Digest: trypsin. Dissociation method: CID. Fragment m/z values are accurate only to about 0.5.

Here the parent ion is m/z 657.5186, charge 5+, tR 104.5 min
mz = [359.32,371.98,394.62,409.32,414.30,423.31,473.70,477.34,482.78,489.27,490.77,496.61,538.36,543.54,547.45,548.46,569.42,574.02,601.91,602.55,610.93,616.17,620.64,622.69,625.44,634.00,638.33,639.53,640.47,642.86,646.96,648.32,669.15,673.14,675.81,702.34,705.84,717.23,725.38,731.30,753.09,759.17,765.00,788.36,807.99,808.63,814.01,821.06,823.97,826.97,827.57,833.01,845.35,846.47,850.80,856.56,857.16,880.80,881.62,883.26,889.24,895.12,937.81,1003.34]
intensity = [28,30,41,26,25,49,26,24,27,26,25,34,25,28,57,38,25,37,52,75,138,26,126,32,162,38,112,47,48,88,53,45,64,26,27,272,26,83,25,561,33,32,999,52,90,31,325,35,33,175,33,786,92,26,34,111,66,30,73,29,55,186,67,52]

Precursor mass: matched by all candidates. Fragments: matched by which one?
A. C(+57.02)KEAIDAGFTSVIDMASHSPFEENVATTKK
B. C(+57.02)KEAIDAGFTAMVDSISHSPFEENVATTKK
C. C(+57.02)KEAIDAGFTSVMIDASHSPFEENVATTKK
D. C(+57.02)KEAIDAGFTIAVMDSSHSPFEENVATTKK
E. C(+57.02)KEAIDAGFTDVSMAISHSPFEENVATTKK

Final answer: C, C(+57.02)KEAIDAGFTSVMIDASHSPFEENVATTKK.

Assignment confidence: high
Assignments: y(4) = 477.34 | y(17)+++ = 625.44 | y(19)+++ = 702.34 | y(20)+++ = 731.30 | y(21)+++ = 765.00 | y(22)+++ = 814.01 | y(23)+++ = 833.01 | y(24)+++ = 856.56 | y(25)+++ = 895.12 | b(4) = 489.27 | b(6) = 717.23 | b(7) = 788.36 | b(8) = 845.35 | b(8) iso1 = 846.47